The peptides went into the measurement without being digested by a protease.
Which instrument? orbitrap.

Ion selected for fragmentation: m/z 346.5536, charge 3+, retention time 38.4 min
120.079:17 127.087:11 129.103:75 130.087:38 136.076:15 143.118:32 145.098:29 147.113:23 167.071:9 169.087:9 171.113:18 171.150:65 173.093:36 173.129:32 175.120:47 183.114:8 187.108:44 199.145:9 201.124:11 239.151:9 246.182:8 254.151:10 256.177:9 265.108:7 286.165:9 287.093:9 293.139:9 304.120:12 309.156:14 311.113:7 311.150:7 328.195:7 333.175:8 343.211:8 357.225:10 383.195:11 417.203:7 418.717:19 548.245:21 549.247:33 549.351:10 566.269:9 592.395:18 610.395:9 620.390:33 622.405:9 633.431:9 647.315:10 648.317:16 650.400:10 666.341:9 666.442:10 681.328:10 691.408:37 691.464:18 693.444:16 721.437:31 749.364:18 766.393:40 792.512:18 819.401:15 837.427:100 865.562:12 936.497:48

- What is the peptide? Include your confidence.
  1. ATVRPPVAVK (prob. 0.99)

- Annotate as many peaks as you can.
  y_1-H2O+ at 129.103 | y_1-NH3+ at 130.087 | b_2+ at 173.093 | b_7+ at 721.437 | a_2+ at 145.098 | y_1+ at 147.113 | a_7+ at 693.444 | y_8+ at 865.562 | b_3-H2O+ at 254.151 | y_6+ at 610.395 | y_2+ at 246.182

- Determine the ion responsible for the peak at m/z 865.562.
  That's y_8+ at m/z 865.562, in other words the last 8 residues (VRPPVAVK), charge 1+.

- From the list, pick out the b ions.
  b2 and b7.

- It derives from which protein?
  Collagen alpha-3(VI) chain (COL6A3, P12111), residues 2928 to 2937.